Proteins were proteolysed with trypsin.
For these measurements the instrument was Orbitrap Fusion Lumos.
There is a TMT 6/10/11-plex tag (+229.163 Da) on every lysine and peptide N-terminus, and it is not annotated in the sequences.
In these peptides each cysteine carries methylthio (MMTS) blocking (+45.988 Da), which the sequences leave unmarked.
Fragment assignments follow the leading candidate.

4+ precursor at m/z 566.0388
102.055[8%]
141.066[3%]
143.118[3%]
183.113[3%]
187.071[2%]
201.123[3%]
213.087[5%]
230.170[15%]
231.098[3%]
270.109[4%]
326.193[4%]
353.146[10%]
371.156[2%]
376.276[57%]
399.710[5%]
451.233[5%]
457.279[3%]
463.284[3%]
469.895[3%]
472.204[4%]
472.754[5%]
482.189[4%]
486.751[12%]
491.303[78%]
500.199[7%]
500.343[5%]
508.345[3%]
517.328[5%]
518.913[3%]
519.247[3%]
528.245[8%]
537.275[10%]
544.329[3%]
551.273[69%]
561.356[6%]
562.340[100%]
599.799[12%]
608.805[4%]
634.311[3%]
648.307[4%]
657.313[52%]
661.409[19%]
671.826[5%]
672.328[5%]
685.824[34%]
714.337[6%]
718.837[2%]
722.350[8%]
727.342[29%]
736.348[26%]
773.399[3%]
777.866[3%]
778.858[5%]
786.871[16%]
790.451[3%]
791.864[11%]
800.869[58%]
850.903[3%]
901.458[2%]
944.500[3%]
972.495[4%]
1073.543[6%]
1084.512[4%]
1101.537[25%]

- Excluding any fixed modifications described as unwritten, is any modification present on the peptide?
  Yes, as follows: deamidation on Q1.

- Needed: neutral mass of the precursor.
  It comes to 2260.126 Da, via (m/z − 1.00728) × 4.

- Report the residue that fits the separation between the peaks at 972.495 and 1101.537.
  With a residue mass of 129.043, glutamate (E) matches the gap of 129.042.

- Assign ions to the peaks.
  y1+ 376.28; y2+ 491.30; y3+ 562.34; y4+ 661.41; y5+ 790.45; b4+ 773.40; b5+ 901.46; b5++ 451.23; b6+ 972.50; b6++ 486.75; b7+ 1101.54; b7++ 551.27; b8++ 599.80; b9++ 657.31; b10++ 685.82; b11++ 736.35; b12++ 800.87; y3-H2O+ 544.33; y11-NH3++ 672.33; b7-NH3+ 1084.51; b9-H2O++ 648.31; b11-H2O++ 727.34; b12-H2O++ 791.86; a6+ 944.50; a7+ 1073.54; internal-AD 187.07; internal-PD 213.09; internal-TE 231.10; internal-PDG 270.11; internal-PDGT 371.16; internal-PDGTE 500.20; immonium E 102.06; cleaved tag 230.17

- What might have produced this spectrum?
  1. Q[Deamidated]REEQAEPDGTEVADK - fairly high, 90%
2. QREEQ[Deamidated]AEPDGTEVADK - very low, 5%
The doubt is over which residue is modified.